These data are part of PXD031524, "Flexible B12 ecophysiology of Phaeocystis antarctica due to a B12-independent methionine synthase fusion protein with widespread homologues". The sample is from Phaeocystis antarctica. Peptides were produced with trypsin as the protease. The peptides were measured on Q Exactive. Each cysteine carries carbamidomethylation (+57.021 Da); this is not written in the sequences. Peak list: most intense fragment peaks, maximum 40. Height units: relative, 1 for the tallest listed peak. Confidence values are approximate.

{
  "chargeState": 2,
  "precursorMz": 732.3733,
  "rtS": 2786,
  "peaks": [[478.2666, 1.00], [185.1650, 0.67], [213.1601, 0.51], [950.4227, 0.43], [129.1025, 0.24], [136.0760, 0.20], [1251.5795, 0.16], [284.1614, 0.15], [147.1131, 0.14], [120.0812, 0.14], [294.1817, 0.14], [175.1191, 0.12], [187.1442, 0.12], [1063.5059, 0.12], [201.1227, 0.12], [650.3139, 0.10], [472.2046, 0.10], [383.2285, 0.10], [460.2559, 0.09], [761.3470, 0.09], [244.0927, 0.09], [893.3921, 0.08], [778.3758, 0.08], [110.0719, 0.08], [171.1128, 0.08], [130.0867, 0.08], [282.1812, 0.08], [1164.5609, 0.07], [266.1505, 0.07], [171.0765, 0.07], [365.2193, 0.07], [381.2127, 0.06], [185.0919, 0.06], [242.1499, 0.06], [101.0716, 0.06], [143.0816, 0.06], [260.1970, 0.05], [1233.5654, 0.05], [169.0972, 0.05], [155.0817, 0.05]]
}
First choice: VLSTLGDQGDPSFK (prob. 99%)
Chemical formula: C64H102N16O23 | Theoretical neutral mass: 1462.7304 Da | Precursor error: +1.1 ppm | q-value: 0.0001 | Protein match: Ycf80 (ycf80, G9FIB4) | Position in protein: 275-288 | Neutral mass: 1462.732 Da | Residues the ladder does not order: V1-L2, G9-D10
Marked peaks:
y4: 478.2666
a2: 185.1650
b2: 213.1601
y9: 950.4227
y1-H2O: 129.1025
y12: 1251.5795
y1: 147.1131
imm(F): 120.0812
y2: 294.1817
y10: 1063.5059
internal LS: 201.1227
y6: 650.3139
b4-H2O: 383.2285
y4-H2O: 460.2559
y7-NH3: 761.3470
internal DQ: 244.0927
y8: 893.3921
y7: 778.3758
internal LG: 171.1128
y1-NH3: 130.0867
b3-H2O: 282.1812
y11: 1164.5609
y3: 381.2127
internal PS: 185.0919
imm(Q): 101.0716
y12-H2O: 1233.5654